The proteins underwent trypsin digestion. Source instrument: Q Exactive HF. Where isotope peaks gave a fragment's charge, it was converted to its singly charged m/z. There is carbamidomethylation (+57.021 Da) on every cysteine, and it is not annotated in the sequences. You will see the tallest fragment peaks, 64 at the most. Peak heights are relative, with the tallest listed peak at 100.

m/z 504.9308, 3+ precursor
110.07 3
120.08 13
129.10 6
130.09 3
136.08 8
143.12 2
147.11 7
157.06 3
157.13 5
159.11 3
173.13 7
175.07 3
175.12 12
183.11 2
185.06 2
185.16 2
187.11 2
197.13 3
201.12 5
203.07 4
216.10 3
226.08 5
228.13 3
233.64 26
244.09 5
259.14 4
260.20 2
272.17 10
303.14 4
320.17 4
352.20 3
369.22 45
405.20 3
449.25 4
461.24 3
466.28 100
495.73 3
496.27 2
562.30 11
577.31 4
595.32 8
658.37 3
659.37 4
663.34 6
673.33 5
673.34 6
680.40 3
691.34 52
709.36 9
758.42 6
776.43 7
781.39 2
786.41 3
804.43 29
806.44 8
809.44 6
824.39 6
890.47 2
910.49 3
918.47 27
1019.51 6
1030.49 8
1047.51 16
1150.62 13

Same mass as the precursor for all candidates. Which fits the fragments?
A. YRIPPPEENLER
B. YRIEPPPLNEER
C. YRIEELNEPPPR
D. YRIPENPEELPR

Select C (YRIEELNEPPPR).

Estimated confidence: 99%
Explained peaks:
175.12,y1 +R
272.17,y2 +P
369.22,y3 +P
466.28,y4 +P
233.64,y4++
595.32,y5 +E
709.36,y6 +N
320.17,b2 +YR
562.30,b4 +IE
691.34,b5 +E
804.43,b6 +L
918.47,b7 +N
1047.51,b8 +E
352.20,y3-NH3
449.25,y4-NH3
577.31,y5-H2O
303.14,b2-NH3
673.33,b5-H2O
786.41,b6-H2O
1030.49,b8-NH3
663.34,a5
776.43,a6
890.47,a7
1019.51,a8
216.10,int NE-CO
226.08,int NE-H2O
228.13,int LN
244.09,int NE
136.08,Imm-Y